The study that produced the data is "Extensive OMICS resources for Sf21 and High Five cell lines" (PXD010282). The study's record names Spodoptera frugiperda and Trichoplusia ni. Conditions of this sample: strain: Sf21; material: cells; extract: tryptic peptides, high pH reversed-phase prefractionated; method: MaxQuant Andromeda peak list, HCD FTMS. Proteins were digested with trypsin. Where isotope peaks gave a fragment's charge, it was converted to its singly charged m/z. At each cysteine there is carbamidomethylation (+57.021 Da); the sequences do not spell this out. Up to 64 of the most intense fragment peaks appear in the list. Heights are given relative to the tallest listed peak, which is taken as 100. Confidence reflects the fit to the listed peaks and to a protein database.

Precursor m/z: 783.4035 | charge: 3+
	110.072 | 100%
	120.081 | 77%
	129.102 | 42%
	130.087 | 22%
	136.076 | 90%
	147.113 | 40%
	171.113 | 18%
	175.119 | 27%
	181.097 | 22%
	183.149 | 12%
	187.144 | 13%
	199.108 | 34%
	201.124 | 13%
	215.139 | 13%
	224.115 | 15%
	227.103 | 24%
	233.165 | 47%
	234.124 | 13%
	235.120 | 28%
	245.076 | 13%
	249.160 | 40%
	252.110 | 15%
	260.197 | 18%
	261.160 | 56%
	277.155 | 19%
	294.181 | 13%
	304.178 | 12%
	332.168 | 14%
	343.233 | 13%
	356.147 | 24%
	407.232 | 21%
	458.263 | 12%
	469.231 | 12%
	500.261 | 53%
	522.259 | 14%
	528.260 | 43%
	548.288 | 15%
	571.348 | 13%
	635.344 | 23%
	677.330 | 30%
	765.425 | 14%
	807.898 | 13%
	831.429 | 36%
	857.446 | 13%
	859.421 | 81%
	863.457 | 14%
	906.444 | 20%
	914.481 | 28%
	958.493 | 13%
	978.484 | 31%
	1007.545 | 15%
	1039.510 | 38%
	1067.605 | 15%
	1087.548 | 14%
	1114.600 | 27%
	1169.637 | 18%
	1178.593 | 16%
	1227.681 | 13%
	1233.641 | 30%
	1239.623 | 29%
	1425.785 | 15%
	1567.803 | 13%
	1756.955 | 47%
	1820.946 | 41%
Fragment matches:
147.113	y1 +K
260.197	y2 +L
407.232	y3 +M[Oxidation]
522.259	y4 +D
635.344	y5 +L
863.457	y7 +EV
978.484	y8 +D
1178.593	y10 +SI
1820.946	y16
277.155	b2 +IY
528.260	b4 +NH
859.421	b7 +PPH
807.898	b14++
129.102	y1-H2O
130.087	y1-NH3
343.233	y3-CH4SO
458.263	y4-CH4SO
571.348	y5-CH4SO
914.481	y8-CH4SO
1114.600	y10-CH4SO
1227.681	y11-CH4SO
1425.785	y13-CH4SO
1756.955	y16-CH4SO
1039.510	b9-H2O
1239.623	b11-H2O
249.160	a2
500.261	a4
831.429	a7
171.113	int PT-CO
181.097	int PT-H2O
187.144	int TL-CO
199.108	int PT
201.124	int LS
215.139	int TL
224.115	int NH-CO
235.120	int HP
245.076	int DE
252.110	int NH
469.231	int HPPH
110.072	Imm-H
136.076	Imm-Y
Potential peptides:
1. IYNHPPHPTLSIDEVLDM[Oxidation]LK (99%)
Mods: oxidation on M18; Formula: C106H166N26O32S; Precursor mass error: +0.2 ppm; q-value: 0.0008; Observed mass: 2347.189 Da; Stretches of unproven order: I1-Y2, N3-H4, P5-H7, P8-L10, S11-I12